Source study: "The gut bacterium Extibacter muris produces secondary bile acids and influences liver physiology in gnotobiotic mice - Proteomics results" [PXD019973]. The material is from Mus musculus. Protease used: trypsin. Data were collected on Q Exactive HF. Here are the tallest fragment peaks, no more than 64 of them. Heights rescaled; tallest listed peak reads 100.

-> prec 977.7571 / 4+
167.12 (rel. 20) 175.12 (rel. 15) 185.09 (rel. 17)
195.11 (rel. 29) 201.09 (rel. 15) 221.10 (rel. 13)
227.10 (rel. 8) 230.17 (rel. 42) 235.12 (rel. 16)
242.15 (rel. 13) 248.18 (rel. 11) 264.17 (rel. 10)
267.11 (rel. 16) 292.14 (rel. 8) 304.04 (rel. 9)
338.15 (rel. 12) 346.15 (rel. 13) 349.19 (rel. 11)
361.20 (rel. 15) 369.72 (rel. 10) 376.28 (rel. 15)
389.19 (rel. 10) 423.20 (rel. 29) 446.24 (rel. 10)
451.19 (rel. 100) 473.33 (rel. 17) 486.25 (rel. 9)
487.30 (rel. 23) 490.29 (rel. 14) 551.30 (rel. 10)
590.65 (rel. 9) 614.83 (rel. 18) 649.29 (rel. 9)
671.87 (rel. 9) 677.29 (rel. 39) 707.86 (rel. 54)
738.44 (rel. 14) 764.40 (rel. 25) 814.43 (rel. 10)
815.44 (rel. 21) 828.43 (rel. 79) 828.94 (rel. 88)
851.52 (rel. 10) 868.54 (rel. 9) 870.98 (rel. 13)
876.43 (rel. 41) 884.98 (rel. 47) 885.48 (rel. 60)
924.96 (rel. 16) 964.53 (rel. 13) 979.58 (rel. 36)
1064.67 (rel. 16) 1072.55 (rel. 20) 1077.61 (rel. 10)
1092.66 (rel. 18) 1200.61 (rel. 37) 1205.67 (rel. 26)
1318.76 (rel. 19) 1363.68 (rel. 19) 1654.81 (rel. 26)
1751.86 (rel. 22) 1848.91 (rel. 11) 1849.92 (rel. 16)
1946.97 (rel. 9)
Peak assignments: 451.19 = b4 | 828.94 = b13++ iso1 | 828.43 = b13++ | 885.48 = b14++ iso1 | 707.86 = b11++ | 884.98 = b14++ | 230.17 = cleaved tag | 876.43 = y16++ | 677.29 = b6 | 1200.61 = y11 | 423.20 = a4 | 195.11 = internal PP | 1654.81 = y15 | 764.40 = b12++ | 487.30 = y4 | 1751.86 = y16 | 815.44 = y7 | 167.12 = internal PP-CO | 1072.55 = y9 | 1363.68 = y12 | 614.83 = b9++ | 185.09 = b2 | 235.12 = internal HP | 924.96 = y17++ | 1849.92 = y17 iso1 | 267.11 = internal EH | 175.12 = y1 | 201.09 = internal AE | 738.44 = internal PPK(+229.16)GE | 242.15 = internal LQ | 338.15 = internal AEH | 1848.91 = y17 | 349.19 = internal PPPG | 389.19 = internal PPGH | 851.52 = internal PPK(+229.16)GEL | 446.24 = internal PPPPG | 649.29 = a6 | 486.25 = internal PPPGH | 292.14 = internal PGH | 227.10 = internal PE
Candidates, best first:
#1 (+42.01)-AAEHPEPPK(+229.16)GELQLPPPPPPGHYGAWAAQELQAR - 0.99
Modified residues: acetylation on the N-terminus and a TMT 6/10/11-plex tag on K9
Calculated monoisotopic mass: 3907.0008 Da
Precursor error: -0.4 ppm
Bond coverage: 17 of 33
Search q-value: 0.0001
Residues whose order the peaks leave open: A1-A2, E3-H4, P5-E6, P7-K9, G10-E11, P20-H22, G24-A25, W26-A27, A28-E30, L31-A33